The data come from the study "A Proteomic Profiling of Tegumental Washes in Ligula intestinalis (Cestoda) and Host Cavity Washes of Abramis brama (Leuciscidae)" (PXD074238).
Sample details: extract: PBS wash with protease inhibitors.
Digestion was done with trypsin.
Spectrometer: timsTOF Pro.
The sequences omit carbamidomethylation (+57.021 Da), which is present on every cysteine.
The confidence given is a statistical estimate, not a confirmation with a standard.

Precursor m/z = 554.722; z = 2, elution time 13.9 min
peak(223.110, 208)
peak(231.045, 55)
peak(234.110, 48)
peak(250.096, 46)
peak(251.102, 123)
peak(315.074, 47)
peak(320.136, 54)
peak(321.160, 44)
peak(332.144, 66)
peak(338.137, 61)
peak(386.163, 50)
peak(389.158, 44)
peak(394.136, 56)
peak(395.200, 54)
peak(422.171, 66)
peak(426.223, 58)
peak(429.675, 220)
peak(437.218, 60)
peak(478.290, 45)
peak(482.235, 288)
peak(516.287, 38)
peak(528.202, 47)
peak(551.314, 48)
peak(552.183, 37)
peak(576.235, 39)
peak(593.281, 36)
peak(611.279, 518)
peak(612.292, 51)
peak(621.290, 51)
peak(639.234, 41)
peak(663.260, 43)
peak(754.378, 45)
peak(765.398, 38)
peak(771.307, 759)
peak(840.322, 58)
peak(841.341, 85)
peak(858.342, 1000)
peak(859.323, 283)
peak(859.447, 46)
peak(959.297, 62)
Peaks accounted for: 395.200 (y3+); 611.279 (y5+); 771.307 (y6+); 386.163 (y6++); 858.342 (y7+); 429.675 (y7++); 251.102 (b2+); 338.137 (b3+); 321.160 (y2-NH3+); 840.322 (y7-H2O+); 223.110 (a2+)
Candidate sequences:
1. SYSCDTGYR, probability 0.99
Modifications: only the fixed ones
Molecular formula: C45H65N13O18S
Monoisotopic mass: 1107.4291 Da
Matched intensity: 62%
Backbone bonds with an ion: 4 of 8
Precursor neutral mass: 1107.429 Da
Order taken from the database: S1-Y2, D5-T6, G7-R9